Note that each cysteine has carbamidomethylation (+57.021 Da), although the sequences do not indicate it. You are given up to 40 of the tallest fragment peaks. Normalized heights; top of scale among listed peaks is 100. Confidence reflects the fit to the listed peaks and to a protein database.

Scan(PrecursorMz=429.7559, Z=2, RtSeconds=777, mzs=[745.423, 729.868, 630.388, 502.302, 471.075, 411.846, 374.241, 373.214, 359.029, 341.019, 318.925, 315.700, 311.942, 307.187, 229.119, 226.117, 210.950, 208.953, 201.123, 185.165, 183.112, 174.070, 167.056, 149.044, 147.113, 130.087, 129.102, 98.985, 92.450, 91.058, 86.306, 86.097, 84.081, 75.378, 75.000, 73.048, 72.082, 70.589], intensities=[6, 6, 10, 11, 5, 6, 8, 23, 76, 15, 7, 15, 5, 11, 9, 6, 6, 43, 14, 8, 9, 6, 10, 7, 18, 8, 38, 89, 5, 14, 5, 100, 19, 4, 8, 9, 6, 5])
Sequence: LDKQNLK, probability 0.99
Chemical formula: C37H67N11O12
Monoisotopic mass: 857.4971 Da
Intensity explained: 45%
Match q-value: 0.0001
Protein's organism: Bacillus atrophaeus
Residues the ladder does not order: N5-L6
What each peak is: y1 at 147.113, y3 at 374.241, y4 at 502.302, y5 at 630.388, y5 2+ at 315.700, y6 at 745.423, y6 2+ at 373.214, b2 at 229.119, y1-H2O at 129.102, y1-NH3 at 130.087, y5-NH3 2+ at 307.187, a2 at 201.123, imm. K-NH3 at 84.081, imm. L/I at 86.097

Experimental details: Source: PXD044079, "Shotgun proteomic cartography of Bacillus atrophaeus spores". Sampled organism(s): Bacillus atrophaeus ATCC 9372. Spore proteins briefly migrated on SDS-PAGE, excised as a single band, trypsin digested, and analysed by LC-MS/MS on a Q Exactive HF. The sample: strain: ATCC 9372; material: spores; extract: SDS-PAGE single band, trypsin digest. The protein sample was treated with trypsin for digestion. The peptides were measured on Q Exactive HF.